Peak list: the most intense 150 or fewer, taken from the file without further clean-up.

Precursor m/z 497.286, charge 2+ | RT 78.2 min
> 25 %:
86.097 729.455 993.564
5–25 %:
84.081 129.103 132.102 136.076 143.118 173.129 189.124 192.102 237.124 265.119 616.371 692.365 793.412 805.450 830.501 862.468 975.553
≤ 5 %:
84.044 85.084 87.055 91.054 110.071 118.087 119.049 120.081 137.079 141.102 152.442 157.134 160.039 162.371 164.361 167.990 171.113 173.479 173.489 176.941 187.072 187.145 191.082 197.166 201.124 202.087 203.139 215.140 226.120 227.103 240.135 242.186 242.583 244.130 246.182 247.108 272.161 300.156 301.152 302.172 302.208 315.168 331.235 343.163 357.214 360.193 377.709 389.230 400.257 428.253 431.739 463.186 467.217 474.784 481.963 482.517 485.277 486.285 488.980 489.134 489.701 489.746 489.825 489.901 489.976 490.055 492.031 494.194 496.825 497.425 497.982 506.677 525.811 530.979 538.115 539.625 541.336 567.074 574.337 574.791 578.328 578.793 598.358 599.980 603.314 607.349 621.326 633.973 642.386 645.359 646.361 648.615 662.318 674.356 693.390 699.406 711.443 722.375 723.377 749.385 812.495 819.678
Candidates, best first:
1. YTIKDALGL, 0.99
Intensity explained: 67%
Cleavages seen: 7 of 8
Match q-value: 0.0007
From protein: Cytochrome b (MT-CYB, P00156)
Protein positions: 224-232
Species: Homo sapiens
Order taken from the database: K4-D5
Assignments: 993.56 -> parent | 86.10 -> Imm-L/I | 729.46 -> y7 | 805.45 -> b7 | 136.08 -> Imm-Y | 189.12 -> y2 | 862.47 -> b8 | 132.10 -> y1 | 265.12 -> b2 | 84.08 -> Imm-K-NH3 | 237.12 -> a2 | 830.50 -> y8 | 616.37 -> y6 | 692.37 -> b6 | 428.25 -> int. IKDA | 247.11 -> b2-H2O | 171.11 -> y2-H2O | 315.17 -> int. KDA | 187.15 -> int. TI-CO | 360.19 -> b3-H2O | 300.16 -> int. DAL | 244.13 -> int. KD | 431.74 -> b8^2+ | 357.21 -> int. IKD | 187.07 -> int. DA | 711.44 -> y7-H2O | 621.33 -> b5 | 674.36 -> b6-H2O | 812.50 -> y8-H2O | 598.36 -> y6-H2O | 242.19 -> int. IK | 302.21 -> y3 | 603.31 -> b5-H2O | 215.14 -> int. TI | 137.08 -> Imm-Y 13C | 85.08 -> Imm-K-NH3 13C
Likely interfering peptide: SLADFEKAL/2 at m/z 497.27, with 201.12 -> b2 | 203.14 -> y2 | 272.16 -> b3 | 331.24 -> y3 | 607.35 -> y5 | 722.38 -> y6 | 793.41 -> y7

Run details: The sample was prepared from Homo sapiens. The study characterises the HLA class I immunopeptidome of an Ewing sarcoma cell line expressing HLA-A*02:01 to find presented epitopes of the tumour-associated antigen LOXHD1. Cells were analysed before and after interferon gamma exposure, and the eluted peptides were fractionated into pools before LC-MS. Conditions of this sample: run type: fraction series; strain: SK-N-MC expressing HLA-A*02:01; material: cells; health: Ewing sarcoma; treatment: untreated; extract: HLA class I peptides (bb7.2 immunoprecipitation); fraction: 6. A protease was not used on the sample before the peptides were measured. Mass spectrometer: Orbitrap Fusion.